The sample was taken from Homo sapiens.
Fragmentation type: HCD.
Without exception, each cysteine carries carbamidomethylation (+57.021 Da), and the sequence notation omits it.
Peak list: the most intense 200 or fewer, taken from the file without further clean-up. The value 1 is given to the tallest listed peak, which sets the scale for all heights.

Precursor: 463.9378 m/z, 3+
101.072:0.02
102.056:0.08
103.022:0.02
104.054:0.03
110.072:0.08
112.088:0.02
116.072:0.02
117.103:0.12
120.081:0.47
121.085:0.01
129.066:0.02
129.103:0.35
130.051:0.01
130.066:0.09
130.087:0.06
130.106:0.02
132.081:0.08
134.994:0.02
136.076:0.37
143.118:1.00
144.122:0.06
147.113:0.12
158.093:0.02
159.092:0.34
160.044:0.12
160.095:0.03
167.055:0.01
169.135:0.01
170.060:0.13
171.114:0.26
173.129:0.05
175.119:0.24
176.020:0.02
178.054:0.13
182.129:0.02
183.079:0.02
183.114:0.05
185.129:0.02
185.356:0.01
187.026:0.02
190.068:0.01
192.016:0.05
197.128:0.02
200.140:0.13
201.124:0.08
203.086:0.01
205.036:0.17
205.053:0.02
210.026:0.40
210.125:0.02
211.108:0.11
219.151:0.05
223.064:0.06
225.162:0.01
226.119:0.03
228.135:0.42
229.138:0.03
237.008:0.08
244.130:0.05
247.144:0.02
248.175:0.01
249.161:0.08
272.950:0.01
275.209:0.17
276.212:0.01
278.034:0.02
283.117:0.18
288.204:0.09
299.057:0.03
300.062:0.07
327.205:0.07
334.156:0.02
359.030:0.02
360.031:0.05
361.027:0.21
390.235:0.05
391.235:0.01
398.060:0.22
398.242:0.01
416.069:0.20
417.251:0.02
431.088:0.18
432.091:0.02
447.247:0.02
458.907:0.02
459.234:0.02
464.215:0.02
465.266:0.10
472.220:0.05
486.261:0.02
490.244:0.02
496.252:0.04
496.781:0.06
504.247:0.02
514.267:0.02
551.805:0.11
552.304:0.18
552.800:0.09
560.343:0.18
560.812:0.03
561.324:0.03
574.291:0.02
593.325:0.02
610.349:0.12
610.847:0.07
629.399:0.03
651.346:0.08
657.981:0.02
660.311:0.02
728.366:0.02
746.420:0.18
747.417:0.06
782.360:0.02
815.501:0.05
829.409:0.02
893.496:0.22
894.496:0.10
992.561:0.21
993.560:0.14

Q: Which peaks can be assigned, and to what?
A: y1+ +K 147.113, y2+ +K 275.209, y3+ +D 390.235, y5+ +GL 560.343, y6+ +W 746.420, y7+ +F 893.496, y7++ 447.247, y8+ +V 992.561, y8++ 496.781, y9++ +Q 560.812, y10++ +V 610.349, b2+ +GI 171.114, b4+ +VQ 398.242, y1-H2O+ 129.103, y1-NH3+ 130.087, y9-H2O++ 551.805, y9-NH3++ 552.304, a2+ 143.118, VQV internal 327.205, WGLD internal 472.220, VFWG internal 490.244, imm(Q) 101.072, imm(F) 120.081, imm(W) 159.092, imm(F) isotope 121.085, a2+ isotope 144.122, imm(W) isotope 160.095, y2+ isotope 276.212, y3+ isotope 391.235, y10++ isotope 610.847, y6+ isotope 747.417, y7+ isotope 894.496, y8+ isotope 993.560

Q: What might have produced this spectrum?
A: {"GIVQVFWGLDKK": "99%"}